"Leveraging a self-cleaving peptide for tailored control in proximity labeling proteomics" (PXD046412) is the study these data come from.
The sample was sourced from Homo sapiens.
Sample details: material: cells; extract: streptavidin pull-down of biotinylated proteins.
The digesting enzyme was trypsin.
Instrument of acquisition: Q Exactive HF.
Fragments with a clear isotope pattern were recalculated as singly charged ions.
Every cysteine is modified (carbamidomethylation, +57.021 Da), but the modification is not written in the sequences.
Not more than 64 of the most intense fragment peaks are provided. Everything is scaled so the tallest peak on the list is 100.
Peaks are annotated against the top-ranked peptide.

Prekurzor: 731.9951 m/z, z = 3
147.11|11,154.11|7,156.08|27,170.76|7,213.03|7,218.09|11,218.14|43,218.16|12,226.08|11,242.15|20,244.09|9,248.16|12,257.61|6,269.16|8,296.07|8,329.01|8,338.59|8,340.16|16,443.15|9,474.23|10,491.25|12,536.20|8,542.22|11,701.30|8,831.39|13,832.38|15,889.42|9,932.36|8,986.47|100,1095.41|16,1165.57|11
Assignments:
mz,ion
156.08,y1
269.16,y2
832.38,y7
889.42,y8
986.47,y9
1095.41,b10
443.15,b5-H2O
542.22,b6-H2O
226.08,internal-EN-H2O
244.09,internal-EN
340.16,internal-PGGQ
536.20,internal-YENE
Peptide call: SGNSDVYENEIPGGQYTNLH (prob. 90%)
Precursor mass error: +1.1 ppm; Intensity explained: 52%; Bonds covered: 6 of 19; From protein: Pyruvate carboxylase, mitochondrial (PC, P11498); Position in protein: 856-875; Observed mass: 2192.963 Da; Order not shown by the fragments: S1-E10, G14-N18